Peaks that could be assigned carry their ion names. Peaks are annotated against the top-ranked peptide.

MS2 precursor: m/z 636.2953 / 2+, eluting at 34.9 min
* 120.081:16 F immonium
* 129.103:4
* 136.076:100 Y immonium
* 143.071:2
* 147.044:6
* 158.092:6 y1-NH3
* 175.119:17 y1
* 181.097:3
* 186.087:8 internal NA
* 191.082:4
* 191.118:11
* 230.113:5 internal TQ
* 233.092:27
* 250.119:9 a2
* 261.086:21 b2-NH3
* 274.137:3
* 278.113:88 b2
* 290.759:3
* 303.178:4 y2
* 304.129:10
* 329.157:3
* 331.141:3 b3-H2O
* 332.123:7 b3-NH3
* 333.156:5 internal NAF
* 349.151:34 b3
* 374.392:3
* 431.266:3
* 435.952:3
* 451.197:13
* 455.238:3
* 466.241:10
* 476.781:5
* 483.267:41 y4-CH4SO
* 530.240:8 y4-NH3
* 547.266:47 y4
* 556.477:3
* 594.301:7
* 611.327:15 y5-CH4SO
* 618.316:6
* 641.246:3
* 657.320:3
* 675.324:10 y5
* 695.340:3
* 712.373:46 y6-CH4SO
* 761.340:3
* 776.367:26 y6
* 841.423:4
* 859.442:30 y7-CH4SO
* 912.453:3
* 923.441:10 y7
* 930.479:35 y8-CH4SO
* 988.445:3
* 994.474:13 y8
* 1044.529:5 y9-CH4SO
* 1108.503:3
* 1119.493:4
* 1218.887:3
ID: YNAFTQPM[Oxidation]QR
Probability correct: 0.99
Molecular formula: C55H82N16O17S; Monoisotopic mass: 1270.5765 Da; Matched intensity: 78%; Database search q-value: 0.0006; Organism: Salpingoeca rosetta; Stretches of unproven order: Y1-N2, P7-M8

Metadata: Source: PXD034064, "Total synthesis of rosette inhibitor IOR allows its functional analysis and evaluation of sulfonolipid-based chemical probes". The proteins were cleaved with trypsin.